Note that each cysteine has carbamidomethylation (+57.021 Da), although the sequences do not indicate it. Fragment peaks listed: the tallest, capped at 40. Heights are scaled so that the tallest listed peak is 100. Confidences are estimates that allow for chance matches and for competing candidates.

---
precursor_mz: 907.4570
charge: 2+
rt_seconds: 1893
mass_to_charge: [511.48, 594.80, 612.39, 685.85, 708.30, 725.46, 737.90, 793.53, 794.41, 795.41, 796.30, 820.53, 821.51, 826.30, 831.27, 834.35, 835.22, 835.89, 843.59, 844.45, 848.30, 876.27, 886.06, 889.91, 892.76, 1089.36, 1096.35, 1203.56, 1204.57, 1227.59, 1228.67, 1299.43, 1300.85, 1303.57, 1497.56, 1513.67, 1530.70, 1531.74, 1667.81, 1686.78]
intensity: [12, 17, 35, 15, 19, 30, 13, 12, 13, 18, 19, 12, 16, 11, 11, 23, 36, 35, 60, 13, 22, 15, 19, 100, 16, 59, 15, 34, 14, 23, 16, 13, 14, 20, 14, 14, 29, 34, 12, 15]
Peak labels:
511.48	y4+
612.39	y5+ +T
725.46	y6+ +I
1096.35	y9+ +EEI
1227.59	y10+ +M
843.59	y14++
1089.36	b9+
1303.57	b11+ +IT
1530.70	b13+ +NI
1667.81	b14+ +H
708.30	y6-NH3+
820.53	y7-H2O+
821.51	y7-NH3+
1513.67	b13-NH3+
834.35	b14++ or y14-H2O++
1228.67	y10+ isotope
1531.74	b13+ isotope
Match: KEEEAMEEIITNIHK - 99%
Modified residues: none
Matched intensity: 47%
Cleavages seen: 8 of 14
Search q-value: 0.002
Protein match: CCT-theta (Tb10.6k15.2330, Q38AE5)
Residues: 266-280
Organism: Trypanosoma brucei
Order not shown by the fragments: E2-A5, E7-I9, N12-I13

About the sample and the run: Sample: Trypanosoma brucei. Experimental condition: material: cell lysate; treatment: affinity pull-down with TbUMSBP2 bait; extract: high-salt eluate, SDS-PAGE gel band, tryptic digest. Digestion: trypsin. The mass spectrometer used was LTQ Orbitrap, with CID as the fragmentation method. Fragment masses are of low resolution, good to about 0.5 m/z.